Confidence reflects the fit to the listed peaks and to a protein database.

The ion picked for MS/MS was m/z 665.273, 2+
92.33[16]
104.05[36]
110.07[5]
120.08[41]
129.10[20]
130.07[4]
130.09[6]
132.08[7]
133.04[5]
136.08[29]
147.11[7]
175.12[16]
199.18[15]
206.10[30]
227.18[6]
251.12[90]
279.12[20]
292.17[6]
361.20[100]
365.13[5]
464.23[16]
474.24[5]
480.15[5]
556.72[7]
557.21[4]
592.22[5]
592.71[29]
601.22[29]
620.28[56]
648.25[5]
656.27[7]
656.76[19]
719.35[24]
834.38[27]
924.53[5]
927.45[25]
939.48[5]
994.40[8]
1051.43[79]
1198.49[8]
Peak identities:
y1 +R: 175.12
y2 +W: 361.20
y5 +GSD: 620.28
y6 +V: 719.35
y7 +D: 834.38
y8 +C(+57.02): 994.40
y9 +G: 1051.43
y10 +F: 1198.49
b2 +MF: 279.12
a2: 251.12
precursor-H2O²⁺: 656.27
precursor-NH3²⁺: 656.76
internal FGC(+57.02): 365.13
internal FGC(+57.02)D: 480.15
imm. M: 104.05
imm. F: 120.08
imm. C(cam): 133.04
Match: MFGC(+57.02)DVGSDWR
Est. probability: 99%
PTMs: carbamidomethylation on C4 | Elemental formula: C56H80N16O18S2 | Monoisotopic mass: 1328.5278 Da | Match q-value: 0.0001 | Precursor neutral mass: 1328.531 Da | Residues whose order the peaks leave open: G7-D9

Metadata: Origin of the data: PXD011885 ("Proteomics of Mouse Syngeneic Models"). Species of origin: Mus musculus. Digestion of the proteins employed trypsin. Instrument used: Q Exactive. Fragmentation used: HCD.